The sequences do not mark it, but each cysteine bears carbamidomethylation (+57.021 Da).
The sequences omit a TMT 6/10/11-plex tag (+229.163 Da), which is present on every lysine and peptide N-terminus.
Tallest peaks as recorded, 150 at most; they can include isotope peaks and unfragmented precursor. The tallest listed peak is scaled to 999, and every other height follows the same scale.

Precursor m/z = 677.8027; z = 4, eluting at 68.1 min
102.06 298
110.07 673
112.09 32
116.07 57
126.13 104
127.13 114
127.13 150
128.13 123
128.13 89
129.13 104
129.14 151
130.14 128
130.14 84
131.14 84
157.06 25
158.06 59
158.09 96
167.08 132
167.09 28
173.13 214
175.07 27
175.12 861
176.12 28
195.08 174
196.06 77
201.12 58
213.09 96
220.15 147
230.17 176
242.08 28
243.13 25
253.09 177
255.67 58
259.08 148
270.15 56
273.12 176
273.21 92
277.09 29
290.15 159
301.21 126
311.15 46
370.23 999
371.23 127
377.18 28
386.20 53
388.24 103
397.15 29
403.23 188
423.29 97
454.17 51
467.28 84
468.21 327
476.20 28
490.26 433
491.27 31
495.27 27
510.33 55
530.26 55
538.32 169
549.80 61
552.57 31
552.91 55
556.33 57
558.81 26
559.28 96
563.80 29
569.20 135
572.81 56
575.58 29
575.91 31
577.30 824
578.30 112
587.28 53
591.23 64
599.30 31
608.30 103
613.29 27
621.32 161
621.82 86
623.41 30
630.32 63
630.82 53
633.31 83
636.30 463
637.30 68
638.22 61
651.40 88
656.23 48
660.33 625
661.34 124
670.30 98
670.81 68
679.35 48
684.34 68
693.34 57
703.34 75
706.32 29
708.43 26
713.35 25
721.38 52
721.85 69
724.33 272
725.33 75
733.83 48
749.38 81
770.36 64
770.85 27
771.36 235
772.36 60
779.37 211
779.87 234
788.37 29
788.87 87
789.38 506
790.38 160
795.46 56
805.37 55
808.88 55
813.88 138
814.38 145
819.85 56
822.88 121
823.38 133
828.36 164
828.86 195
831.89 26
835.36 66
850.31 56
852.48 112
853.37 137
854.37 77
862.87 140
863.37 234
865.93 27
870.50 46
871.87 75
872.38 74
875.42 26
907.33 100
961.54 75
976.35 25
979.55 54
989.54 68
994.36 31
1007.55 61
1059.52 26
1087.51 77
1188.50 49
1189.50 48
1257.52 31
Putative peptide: AS(ph)PALGSGHHDGSGDSLEM(ox)SSLDR [secure]
Chemical formula: C103[13C]4H172N32[15N]O45PS
Precursor mass error: +2.5 ppm
Bond coverage: 15 of 23
Observed mass: 2707.182 Da
Fragment ions: 175.12 (y1 +R) | 290.15 (y2 +D) | 403.23 (y3 +L) | 490.26 (y4 +S) | 577.30 (y5 +S) | 724.33 (y6 +M(ox)) | 853.37 (y7 +E) | 301.21 (b1 +A) | 468.21 (b2 +S(ph)) | 636.30 (b4 +PA) | 749.38 (b5 +L) | 1087.51 (b9) | 670.30 (b11^2+ +HD) | 828.36 (b15^2+) | 552.57 (b15^3+) | 871.87 (b16^2+ +S) | 158.09 (y1-NH3) | 273.12 (y2-NH3) | 386.20 (y3-NH3) | 559.28 (y5-H2O) | 660.33 (y6-CH4SO) | 706.32 (y6-H2O) | 789.38 (y7-CH4SO) | 835.36 (y7-H2O) | 370.23 (b2-H3PO4) | 467.28 (b3-H3PO4) | 538.32 (b4-H3PO4) | 651.40 (b5-H3PO4) | 708.43 (b6-H3PO4) | 795.46 (b7-H3PO4) | 875.42 (b7-H2O) | 852.48 (b8-H3PO4) | 989.54 (b9-H3PO4) | 495.27 (b9-H3PO4^2+) | 563.80 (b10-H3PO4^2+) | 621.32 (b11-H3PO4^2+) | 693.34 (b13-H3PO4^2+) | 721.85 (b14-H3PO4^2+) | 779.37 (b15-H3PO4^2+) | 822.88 (b16-H3PO4^2+) | 862.87 (b16-H2O^2+) | 273.21 (a1) | 608.30 (a4) | 721.38 (a5) | 1059.52 (a9) | 157.06 (internal SS-H2O) | 173.13 (internal SL-CO) | 175.07 (internal SS) | 201.12 (internal SL) | 243.13 (internal LE) | 253.09 (internal HD) | 259.08 (internal EM(ox)-H2O) | 277.09 (internal EM(ox)) | 397.15 (internal HDGS) | 102.06 (imm E) | 110.07 (imm H) | 112.09 (imm R-NH3) | 230.17 (cleaved tag) | 126.13 (reporter ion) | 127.13 (reporter ion) | 127.13 (reporter ion) | 128.13 (reporter ion) | 128.13 (reporter ion) | 129.13 (reporter ion) | 129.14 (reporter ion) | 130.14 (reporter ion) | 130.14 (reporter ion) | 131.14 (reporter ion) | 176.12 (y1 iso1) | 371.23 (b2-H3PO4 iso1) | 491.27 (y4 iso1) | 552.91 (b15^3+ iso1) | 578.30 (y5 iso1) | 621.82 (b11-H3PO4^2+ iso1) | 637.30 (b4 iso1) | 661.34 (y6-CH4SO iso1) | 670.81 (b11^2+ iso1) | 725.33 (y6 iso1) | 779.87 (b15-H3PO4^2+ iso1) | 790.38 (y7-CH4SO iso1) | 823.38 (b16-H3PO4^2+ iso1) | 828.86 (b15^2+ iso1) | 854.37 (y7 iso1) | 863.37 (b16-H2O^2+ iso1)

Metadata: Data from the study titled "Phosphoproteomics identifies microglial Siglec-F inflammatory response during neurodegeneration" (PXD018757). The sample was taken from Mus musculus. The sample: method: TMT labelled, phosphopeptide enrichment, LC-MS/MS. Proteins were subjected to digestion with trypsin. The fragments were produced by HCD.